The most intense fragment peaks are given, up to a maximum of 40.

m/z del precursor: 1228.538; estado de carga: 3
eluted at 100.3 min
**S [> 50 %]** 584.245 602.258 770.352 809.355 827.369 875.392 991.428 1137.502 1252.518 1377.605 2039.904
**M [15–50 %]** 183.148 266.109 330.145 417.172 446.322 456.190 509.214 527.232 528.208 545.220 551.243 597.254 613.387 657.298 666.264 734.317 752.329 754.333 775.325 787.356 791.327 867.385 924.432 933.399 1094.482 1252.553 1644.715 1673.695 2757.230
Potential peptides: unknown

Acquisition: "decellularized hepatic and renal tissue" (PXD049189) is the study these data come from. Organism: Mus musculus. Cleavage enzyme: trypsin. What were the spectra measured on? impact II.